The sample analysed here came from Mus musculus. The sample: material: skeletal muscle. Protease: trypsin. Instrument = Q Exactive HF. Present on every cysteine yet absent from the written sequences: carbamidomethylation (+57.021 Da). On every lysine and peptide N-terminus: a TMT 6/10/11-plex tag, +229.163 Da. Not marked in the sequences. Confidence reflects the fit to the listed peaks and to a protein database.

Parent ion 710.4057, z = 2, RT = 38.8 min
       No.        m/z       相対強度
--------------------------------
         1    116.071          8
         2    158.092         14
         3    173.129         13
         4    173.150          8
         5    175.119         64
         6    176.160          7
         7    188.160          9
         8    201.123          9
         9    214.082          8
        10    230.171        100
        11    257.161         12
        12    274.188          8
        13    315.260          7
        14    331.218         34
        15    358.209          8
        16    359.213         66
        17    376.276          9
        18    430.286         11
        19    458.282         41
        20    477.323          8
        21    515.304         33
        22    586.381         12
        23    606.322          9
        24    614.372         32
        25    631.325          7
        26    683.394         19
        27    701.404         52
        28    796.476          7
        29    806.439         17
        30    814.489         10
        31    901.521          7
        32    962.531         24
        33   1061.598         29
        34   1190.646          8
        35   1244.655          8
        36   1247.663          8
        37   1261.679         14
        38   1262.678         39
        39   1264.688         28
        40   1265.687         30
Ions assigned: [(175.119, "y1"), (274.188, "y2"), (606.322, "y6"), (806.439, "y8"), (962.531, "y10"), (1061.598, "y11"), (359.213, "b1"), (458.282, "b2"), (515.304, "b3"), (614.372, "b4"), (701.404, "b5"), (814.489, "b6"), (901.521, "b7"), (158.092, "y1-NH3"), (257.161, "y2-NH3"), (358.209, "y3-NH3"), (683.394, "b5-H2O"), (796.476, "b6-H2O"), (331.218, "a1"), (430.286, "a2"), (586.381, "a4"), (173.129, "int SI-CO"), (201.123, "int SI"), (230.171, "cleaved tag")]
Proposed peptide: EVGVSISGSTVR
Reliability: 99%
Chemical formula: C57[13C]4H107N16[15N]O21 | Calculated monoisotopic mass: 1418.7932 Da | Bonds covered: 9 of 11 | Residues the ladder does not order: G8-T10